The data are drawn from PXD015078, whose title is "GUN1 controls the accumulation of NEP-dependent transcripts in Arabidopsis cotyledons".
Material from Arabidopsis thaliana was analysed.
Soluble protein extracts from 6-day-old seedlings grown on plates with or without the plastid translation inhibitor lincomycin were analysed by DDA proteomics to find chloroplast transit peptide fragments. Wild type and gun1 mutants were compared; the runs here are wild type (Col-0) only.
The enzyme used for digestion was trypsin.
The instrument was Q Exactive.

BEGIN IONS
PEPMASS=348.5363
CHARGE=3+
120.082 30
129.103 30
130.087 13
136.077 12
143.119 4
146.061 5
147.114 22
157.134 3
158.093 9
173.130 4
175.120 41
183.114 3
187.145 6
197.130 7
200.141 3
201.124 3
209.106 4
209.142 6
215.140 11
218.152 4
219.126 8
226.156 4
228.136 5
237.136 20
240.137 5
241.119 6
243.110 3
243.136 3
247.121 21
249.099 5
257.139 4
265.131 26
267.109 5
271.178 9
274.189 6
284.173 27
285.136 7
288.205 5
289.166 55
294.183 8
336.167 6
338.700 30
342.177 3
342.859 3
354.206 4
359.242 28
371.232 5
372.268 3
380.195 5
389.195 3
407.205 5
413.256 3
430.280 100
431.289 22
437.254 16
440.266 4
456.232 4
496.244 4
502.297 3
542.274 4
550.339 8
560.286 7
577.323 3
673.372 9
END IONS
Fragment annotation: 147.114 y1, 294.183 y2, 560.286 y4, 673.372 y5, 371.232 b3, 129.103 y1-H2O, 130.087 y1-NH3, 542.274 y4-H2O, 240.137 b2-H2O, 241.119 b2-NH3, 354.206 b3-NH3, 342.859 parent-NH3³⁺, 120.082 imm F
Peptide call: KELLEHFK 98%
Chemical formula: C49H78N12O13; Theoretical neutral mass: 1042.5811 Da; Share of listed intensity explained: 20%; Cleavages seen: 4 of 7; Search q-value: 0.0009; Order not shown by the fragments: K1-L3, E5-H6